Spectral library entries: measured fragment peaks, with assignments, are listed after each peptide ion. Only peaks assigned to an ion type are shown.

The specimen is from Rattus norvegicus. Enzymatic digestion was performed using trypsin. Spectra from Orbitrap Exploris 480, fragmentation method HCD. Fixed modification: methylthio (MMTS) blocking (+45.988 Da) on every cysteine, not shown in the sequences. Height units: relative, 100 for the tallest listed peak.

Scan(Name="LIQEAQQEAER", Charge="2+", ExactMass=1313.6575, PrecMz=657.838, data=[(175.119, 17, "y1+"), (199.180, 95, "a2+"), (227.176, 29, "b2+"), (230.112, 10, "internal-QE-CO"), (242.148, 11, "internal-IQ"), (258.106, 20, "internal-QE"), (304.160, 8, "y2+"), (311.134, 7, "internal-QEA-H2O"), (329.143, 16, "internal-QEA"), (355.230, 16, "b3+"), (375.200, 18, "y3+"), (504.244, 18, "y4+"), (535.747, 76, "y9-H2O++"), (544.751, 12, "y9++"), (601.291, 6, "y10++"), (632.298, 35, "y5+"), (743.331, 10, "y6-NH3+"), (760.360, 41, "y6+"), (831.396, 64, "y7+"), (960.437, 87, "y8+"), (1070.479, 7, "y9-H2O+"), (1071.464, 35, "y9-NH3+"), (1088.496, 100, "y9+")])
How sure: high

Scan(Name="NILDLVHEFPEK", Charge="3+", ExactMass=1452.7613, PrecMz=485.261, data=[(110.071, 17, "immonium H"), (120.081, 8, "immonium F"), (129.102, 15, "y1-H2O+"), (130.086, 13, "y1-NH3+"), (147.113, 24, "y1+"), (200.139, 100, "a2+"), (201.123, 20, "internal-LD-CO"), (227.103, 5, "internal-PE"), (228.134, 13, "b2+"), (229.117, 16, "internal-LD"), (267.109, 5, "internal-HE"), (276.155, 3, "y2+"), (341.218, 5, "b3+"), (342.202, 14, "internal-ILD"), (373.208, 23, "y3+"), (393.692, 24, "y6++"), (414.180, 4, "internal-HEF"), (443.227, 15, "y7++"), (499.769, 10, "y8++"), (520.278, 14, "y4+"), (557.281, 37, "y9++"), (604.817, 4, "y10-H2O++"), (613.824, 44, "y10++"), (649.315, 11, "y5+"), (786.378, 33, "y6+"), (885.443, 11, "y7+"), (998.538, 4, "y8+"), (1113.567, 5, "y9+")])
How sure: high

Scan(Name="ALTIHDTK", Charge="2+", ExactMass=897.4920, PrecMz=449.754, data=[(110.071, 27, "immonium H"), (129.102, 34, "y1-H2O+"), (130.086, 7, "y1-NH3+"), (147.113, 21, "y1+"), (157.134, 100, "a2+"), (185.128, 38, "b2+"), (248.161, 40, "y2+"), (268.165, 10, "b3-H2O+"), (286.176, 14, "b3+"), (348.688, 6, "y6-H2O++"), (352.199, 5, "internal-TIH"), (357.692, 15, "y6++"), (363.185, 10, "y3+"), (366.176, 8, "internal-IHD"), (405.234, 6, "y7-H2O++"), (414.238, 20, "y7++"), (440.746, 8, "parent-H2O++"), (467.225, 19, "internal-TIHD"), (482.236, 5, "y4-H2O+"), (500.246, 44, "y4+"), (613.323, 19, "y5+"), (651.347, 13, "b6+"), (696.372, 10, "y6-H2O+"), (714.378, 77, "y6+"), (827.468, 5, "y7+")])
How sure: high